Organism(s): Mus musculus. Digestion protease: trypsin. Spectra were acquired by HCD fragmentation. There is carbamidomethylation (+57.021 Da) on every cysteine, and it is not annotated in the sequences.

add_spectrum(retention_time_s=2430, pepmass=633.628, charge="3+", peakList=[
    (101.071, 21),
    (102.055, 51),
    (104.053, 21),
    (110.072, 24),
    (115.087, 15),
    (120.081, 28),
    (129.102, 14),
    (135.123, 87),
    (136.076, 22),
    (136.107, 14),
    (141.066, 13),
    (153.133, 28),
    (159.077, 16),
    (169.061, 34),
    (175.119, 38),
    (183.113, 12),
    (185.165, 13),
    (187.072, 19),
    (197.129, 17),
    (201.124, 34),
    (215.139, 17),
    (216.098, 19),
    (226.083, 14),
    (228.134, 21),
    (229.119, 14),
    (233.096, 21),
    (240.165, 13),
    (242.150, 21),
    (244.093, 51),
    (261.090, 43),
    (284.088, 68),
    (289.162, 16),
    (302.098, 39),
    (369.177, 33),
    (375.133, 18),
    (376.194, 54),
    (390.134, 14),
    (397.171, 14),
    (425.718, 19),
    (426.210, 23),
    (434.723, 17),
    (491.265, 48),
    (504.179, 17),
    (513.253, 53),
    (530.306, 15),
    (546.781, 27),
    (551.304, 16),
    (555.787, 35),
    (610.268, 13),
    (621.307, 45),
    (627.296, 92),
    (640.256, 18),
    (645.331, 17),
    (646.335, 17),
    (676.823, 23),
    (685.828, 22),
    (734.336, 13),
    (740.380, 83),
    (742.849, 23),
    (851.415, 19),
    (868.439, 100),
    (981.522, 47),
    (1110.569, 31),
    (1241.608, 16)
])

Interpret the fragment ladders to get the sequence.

Precursor m/z 633.628, charge 3+, neutral mass 1897.862 Da.

In the y series, reading runs from the C-terminus and begins at water plus a proton (19.018):
y1 175.119: +156.101 = R
y2 289.162: +114.043 = N
y3 376.194: +87.032 = S
y4 513.253: +137.059 = H
y5 627.296: +114.043 = N
y6 740.380: +113.084 = L/I
y7 868.439: +128.059 = Q
y8 981.522: +113.083 = L/I
y9 1110.569: +129.047 = E
y10 1241.608: +131.039 = M
What remains between the final y ion and the whole peptide (MH+)? 657.26 = a gap, left open

b ladder (N-terminus first), start = proton (1.007):
b? 187.072: +186.065 = possibly W, or A + D, or E + G (order not shown)
b? 302.098: +115.026 = D

b 302.098 plus y 1241.608 differs from the neutral mass plus two protons by 356.17 = a gap, left open

Result: <gap 186.065>D<gap 356.17>MELQLNHSNR, incomplete where a mass is shown. L stands for leucine or isoleucine, which have the same mass.

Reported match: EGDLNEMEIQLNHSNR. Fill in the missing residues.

EG accounts for the 186.065 gap (calc. 186.064).
LNE accounts for the 356.17 gap (calc. 356.170).
Whole peptide: calculated 1897.859 Da, measured 1897.862.

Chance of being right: 99%
Labelled peaks:
y7+ 868.439
y5+ 627.296
y6+ 740.380
b3-H2O+ 284.088
y3+ 376.194
y4+ 513.253
NE internal 244.093
a1+ 102.055
y8++ 491.265
y8+ 981.522
y10++ 621.307
EM internal 261.090
b3+ 302.098
y1+ 175.119
y9++ 555.787
DL-CO internal 201.124
b2-H2O+ 169.061
y9+ 1110.569
y9-H2O++ 546.781
immonium H 110.072
y11-H2O++ 676.823
y12++ 742.849
y7-NH3++ 426.210
y11++ 685.828
LN internal 228.134
EM-CO internal 233.096
IQ internal 242.150
immonium M 104.053
immonium Q 101.071
y7-NH3+ 851.415
y7-H2O++ 425.718
NE-CO internal 216.098
b2+ 187.072
NEM internal 375.133
b6-H2O+ 640.256
y7++ 434.723
NEME internal 504.179
y10+ 1241.608
a2+ 159.077
y2+ 289.162
NE-H2O internal 226.083
EME internal 390.134
b4-H2O+ 397.171
DL internal 229.119
y5-NH3+ 610.268
y12-NH3++ 734.336